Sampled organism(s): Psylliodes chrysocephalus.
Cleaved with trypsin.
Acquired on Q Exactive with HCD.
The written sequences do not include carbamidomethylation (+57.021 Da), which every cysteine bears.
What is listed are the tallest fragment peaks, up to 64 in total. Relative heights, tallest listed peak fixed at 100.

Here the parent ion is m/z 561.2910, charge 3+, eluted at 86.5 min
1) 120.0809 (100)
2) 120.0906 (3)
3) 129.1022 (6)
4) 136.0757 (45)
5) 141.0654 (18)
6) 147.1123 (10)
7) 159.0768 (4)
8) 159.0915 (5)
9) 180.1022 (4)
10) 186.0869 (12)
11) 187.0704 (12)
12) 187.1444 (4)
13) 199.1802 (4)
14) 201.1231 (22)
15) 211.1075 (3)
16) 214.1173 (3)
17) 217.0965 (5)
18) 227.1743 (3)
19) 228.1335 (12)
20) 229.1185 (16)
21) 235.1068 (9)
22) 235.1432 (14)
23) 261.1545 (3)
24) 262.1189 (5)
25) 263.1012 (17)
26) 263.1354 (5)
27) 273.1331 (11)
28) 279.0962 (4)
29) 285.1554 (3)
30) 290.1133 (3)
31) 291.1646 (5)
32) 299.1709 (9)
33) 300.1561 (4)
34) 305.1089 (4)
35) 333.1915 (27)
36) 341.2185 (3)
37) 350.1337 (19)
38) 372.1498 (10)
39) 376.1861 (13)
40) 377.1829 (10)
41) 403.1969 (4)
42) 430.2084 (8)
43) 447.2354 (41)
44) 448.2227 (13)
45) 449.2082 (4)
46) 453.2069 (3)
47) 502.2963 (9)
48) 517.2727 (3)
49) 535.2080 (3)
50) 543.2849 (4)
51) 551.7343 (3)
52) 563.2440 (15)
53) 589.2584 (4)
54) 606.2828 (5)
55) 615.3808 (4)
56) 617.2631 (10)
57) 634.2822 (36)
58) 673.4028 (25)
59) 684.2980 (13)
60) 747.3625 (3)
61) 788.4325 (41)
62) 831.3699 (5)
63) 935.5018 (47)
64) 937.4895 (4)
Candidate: ADYVNAIFDIINWK
Est. probability: 0.99
Modifications: none
Chemical formula: C80H116N18O22
Precursor mass error: +0.0 ppm
Explained intensity: 78%
Backbone bonds with an ion: 11 of 13
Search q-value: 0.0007
Protein match: Superoxide dismutase (PSYICH_LOCUS7452, A0A9P0CQ10)
Location: 192-205
Protein's organism: Psylliodes chrysocephalus
Neutral mass: 1680.851 Da
Stretches of unproven order: A1-D2
Assigned peaks: 120.08 F immonium, 129.10 y1-H2O, 136.08 Y immonium, 147.11 y1, 159.08 a2, 159.09 W immonium, 186.09 int. NA, 187.07 b2, 199.18 int. II-CO, 201.12 int. DI-CO, 214.12 int. VN, 227.17 int. II, 228.13 int. IN, 229.12 int. DI, 235.11 int. FD-CO, 263.10 int. FD, 279.10 int. DY, 285.16 int. VNA, 299.17 int. NAI, 333.19 y2, 341.22 int. IIN, 350.13 b3, 376.19 int. IFD, 377.18 int. YVN, 430.21 y3-NH3, 447.24 y3, 449.21 b4, 543.28 y4-NH3, 563.24 b5, 606.28 a6, 617.26 b6-NH3, 634.28 b6, 673.40 y5, 747.36 b7, 788.43 y6, 935.50 y7